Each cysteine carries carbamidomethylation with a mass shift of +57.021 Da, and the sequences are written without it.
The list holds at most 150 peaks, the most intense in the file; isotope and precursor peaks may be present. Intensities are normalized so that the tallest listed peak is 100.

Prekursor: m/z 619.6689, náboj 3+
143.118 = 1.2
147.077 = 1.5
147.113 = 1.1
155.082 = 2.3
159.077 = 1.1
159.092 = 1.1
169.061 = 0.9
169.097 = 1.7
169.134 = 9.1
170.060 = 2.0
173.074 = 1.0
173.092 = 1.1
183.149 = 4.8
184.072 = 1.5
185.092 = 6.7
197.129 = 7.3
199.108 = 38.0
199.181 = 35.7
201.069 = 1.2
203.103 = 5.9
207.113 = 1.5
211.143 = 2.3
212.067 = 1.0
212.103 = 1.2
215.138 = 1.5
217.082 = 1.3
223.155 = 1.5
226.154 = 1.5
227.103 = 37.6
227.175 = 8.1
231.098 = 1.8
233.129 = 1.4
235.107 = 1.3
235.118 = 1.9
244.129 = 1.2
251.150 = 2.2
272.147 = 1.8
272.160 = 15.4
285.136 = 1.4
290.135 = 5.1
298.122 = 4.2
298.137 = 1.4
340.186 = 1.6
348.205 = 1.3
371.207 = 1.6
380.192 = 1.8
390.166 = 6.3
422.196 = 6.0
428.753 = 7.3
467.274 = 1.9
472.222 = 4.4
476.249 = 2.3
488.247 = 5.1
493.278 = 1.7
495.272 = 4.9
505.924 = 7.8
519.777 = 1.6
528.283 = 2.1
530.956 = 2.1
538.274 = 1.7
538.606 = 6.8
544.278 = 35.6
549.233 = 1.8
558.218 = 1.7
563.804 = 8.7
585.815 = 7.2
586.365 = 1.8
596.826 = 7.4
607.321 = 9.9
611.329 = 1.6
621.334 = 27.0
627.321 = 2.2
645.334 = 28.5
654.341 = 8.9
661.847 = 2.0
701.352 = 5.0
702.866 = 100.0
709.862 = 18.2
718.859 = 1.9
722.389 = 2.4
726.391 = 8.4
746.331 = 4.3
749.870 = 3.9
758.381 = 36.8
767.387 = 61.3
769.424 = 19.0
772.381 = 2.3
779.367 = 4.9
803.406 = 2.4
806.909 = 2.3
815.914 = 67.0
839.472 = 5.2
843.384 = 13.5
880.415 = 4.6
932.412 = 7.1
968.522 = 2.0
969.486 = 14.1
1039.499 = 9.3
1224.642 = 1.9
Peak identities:
231.098  y2
488.247  y4
428.753  y7++
493.278  y8++
585.815  y10++
621.334  y11++
702.866  y12++
767.387  y13++
815.914  y14++
544.278  y14+++
227.175  b2
627.321  y5-NH3
726.391  y6-NH3
839.472  y7-NH3
968.522  y8-NH3
1224.642  y11-NH3
758.381  y13-H2O++
806.909  y14-H2O++
199.181  a2
183.149  internal LP-CO
199.108  internal PE-CO
207.113  internal YA-CO
211.143  internal LP
227.103  internal PE
235.107  internal YA
340.186  internal LPE
390.166  internal PEY
Proposed sequence: LLPEYANAEIVRTRDP
Certainty: 99%
Alternatives: nothing close
Precursor error: +3.0 ppm
Share of listed intensity explained: 61%
Backbone bonds with an ion: 9 of 15
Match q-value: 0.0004
Protein: MYG1 exonuclease (Myg1, Q9JK81)
Protein positions: 66-81
Taxon: Mus musculus
Measured neutral mass: 1855.985 Da

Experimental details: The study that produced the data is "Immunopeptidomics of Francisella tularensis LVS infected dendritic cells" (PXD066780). Take into account that no protease digestion was applied to these peptides. Note that the instrument was Q Exactive.